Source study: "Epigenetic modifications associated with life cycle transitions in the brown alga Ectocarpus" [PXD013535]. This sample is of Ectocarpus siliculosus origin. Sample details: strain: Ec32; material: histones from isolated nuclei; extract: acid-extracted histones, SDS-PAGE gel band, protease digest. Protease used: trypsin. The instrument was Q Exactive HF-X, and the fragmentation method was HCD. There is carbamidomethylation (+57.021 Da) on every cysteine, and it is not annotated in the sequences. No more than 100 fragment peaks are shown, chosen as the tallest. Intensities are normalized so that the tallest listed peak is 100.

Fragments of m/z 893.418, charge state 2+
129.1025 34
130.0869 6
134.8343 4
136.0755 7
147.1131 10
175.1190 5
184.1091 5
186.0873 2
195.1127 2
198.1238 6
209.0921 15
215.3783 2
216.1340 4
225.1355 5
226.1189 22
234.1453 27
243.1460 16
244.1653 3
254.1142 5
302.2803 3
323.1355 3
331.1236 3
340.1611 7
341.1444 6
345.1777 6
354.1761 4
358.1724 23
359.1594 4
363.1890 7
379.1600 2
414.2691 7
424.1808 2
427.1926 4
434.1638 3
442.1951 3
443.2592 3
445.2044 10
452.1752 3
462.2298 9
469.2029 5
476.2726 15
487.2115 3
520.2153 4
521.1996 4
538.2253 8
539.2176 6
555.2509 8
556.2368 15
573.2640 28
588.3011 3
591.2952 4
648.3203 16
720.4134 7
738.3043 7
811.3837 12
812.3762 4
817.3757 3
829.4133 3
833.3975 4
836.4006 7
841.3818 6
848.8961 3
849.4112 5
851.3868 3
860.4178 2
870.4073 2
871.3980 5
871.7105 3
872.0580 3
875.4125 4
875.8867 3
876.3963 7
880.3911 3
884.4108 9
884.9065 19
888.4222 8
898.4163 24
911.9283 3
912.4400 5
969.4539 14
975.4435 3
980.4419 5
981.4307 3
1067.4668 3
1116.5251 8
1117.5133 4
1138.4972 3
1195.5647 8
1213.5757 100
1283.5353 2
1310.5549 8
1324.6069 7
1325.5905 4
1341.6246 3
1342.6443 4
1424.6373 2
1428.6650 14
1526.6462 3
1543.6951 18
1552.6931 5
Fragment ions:
147.1131 → y1
234.1453 → y2
363.1890 → y3
476.2726 → y4
591.2952 → y5
648.3203 → y6
811.3837 → y7
898.4163 → y8
969.4539 → y9
1116.5251 → y10
1213.5757 → y11
1341.6246 → y12
1428.6650 → y13
1543.6951 → y14
836.4006 → y15++
243.1460 → b2
358.1724 → b3
445.2044 → b4
573.2640 → b5
888.4222 → b8
1310.5549 → b12
1552.6931 → b14
129.1025 → y1-H2O
130.0869 → y1-NH3
216.1340 → y2-H2O
345.1777 → y3-H2O
1195.5647 → y11-H2O
1324.6069 → y12-NH3
225.1355 → b2-H2O
226.1189 → b2-NH3
340.1611 → b3-H2O
341.1444 → b3-NH3
427.1926 → b4-H2O
555.2509 → b5-H2O
556.2368 → b5-NH3
870.4073 → b8-H2O
871.3980 → b8-NH3
884.4108 → parent-H2O++
884.9065 → parent-NH3++
331.1236 → internal-DSQ
379.1600 → internal-ASYG
136.0755 → imm. Y
Shortlist:
* NKDSQPFASYGDLESK, probability 99%
Mods: none
Chemical formula: C77H116N20O29
Intensity explained: 70%
Taxon: Ectocarpus siliculosus
Order not fixed by the main ion series: none